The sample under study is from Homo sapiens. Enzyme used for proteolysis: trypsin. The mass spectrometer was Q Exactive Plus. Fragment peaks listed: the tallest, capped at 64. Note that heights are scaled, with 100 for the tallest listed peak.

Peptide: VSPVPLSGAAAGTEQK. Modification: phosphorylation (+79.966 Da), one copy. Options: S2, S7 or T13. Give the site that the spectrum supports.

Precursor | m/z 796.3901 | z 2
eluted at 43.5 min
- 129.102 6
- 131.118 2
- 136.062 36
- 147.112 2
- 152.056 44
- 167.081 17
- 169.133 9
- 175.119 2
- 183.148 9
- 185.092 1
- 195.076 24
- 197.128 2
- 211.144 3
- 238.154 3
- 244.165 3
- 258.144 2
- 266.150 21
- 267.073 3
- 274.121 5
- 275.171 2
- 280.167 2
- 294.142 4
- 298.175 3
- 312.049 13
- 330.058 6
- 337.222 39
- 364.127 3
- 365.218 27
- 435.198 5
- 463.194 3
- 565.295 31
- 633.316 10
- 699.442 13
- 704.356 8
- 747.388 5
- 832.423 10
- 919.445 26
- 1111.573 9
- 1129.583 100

The evidence from y12++ at 565.295, y10 at 919.445 and y12 at 1129.583 fits S2 and not S7. There is a fit between y12++ at 565.295, y10 at 919.445 and y12 at 1129.583 and S2, and none between y12++ at 565.295, y10 at 919.445 and y12 at 1129.583 and T13. VS[+79.9663]PVPLSGAAAGTEQK, modified at S2.

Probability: 99%
Annotation: 129.102 = y1-H2O, 147.112 = y1, 169.133 = internal-PV-CO, 183.148 = internal-PL-CO, 197.128 = internal-PV, 211.144 = internal-PL, 258.144 = y2-NH3, 266.150 = b3-H3PO4, 267.073 = b2, 275.171 = y2, 280.167 = internal-PLS-H2O, 298.175 = internal-PLS, 364.127 = b3, 365.218 = b4-H3PO4, 435.198 = a4, 463.194 = b4, 565.295 = y12++, 633.316 = y6, 704.356 = y7, 832.423 = y9, 919.445 = y10, 1111.573 = y12-H2O, 1129.583 = y12